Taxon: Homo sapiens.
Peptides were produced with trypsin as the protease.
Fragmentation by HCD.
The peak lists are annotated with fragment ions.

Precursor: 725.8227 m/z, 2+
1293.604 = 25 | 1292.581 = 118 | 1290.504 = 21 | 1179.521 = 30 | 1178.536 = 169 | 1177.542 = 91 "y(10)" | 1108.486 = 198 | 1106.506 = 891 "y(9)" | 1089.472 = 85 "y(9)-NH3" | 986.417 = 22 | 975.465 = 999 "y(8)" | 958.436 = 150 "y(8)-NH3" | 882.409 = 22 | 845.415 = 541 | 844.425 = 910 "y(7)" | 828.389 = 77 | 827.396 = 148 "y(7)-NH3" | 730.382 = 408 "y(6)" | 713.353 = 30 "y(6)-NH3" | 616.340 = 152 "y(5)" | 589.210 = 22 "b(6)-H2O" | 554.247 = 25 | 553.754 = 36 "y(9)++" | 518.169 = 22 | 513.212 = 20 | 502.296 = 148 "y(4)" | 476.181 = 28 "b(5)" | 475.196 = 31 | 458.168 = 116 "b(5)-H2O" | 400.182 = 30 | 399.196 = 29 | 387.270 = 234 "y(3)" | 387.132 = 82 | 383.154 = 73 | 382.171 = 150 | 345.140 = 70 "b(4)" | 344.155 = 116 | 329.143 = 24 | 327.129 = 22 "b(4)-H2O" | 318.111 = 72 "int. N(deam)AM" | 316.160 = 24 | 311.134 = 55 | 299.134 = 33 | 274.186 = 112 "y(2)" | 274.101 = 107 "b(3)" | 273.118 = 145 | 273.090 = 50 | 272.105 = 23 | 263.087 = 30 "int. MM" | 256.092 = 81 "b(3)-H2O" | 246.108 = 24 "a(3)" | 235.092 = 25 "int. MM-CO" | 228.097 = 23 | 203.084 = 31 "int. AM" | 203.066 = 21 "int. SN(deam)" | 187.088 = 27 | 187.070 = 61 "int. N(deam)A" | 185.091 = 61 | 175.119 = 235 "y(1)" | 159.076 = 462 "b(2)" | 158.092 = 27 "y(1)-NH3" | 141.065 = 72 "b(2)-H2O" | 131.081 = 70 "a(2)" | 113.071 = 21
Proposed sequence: ASN(deam)AMMNNNDLVR
Confidence: confident, 99%
Modifications: deamidation on N3 | Calculated mass: 1449.6340 Da | Mass error: -2.2 ppm | Bond coverage: 11 of 12 | From protein: Tropomodulin-1 (TMOD1, P28289) | Protein's organism: Homo sapiens | Neutral mass: 1449.631 Da | Stretches of unproven order: A1-S2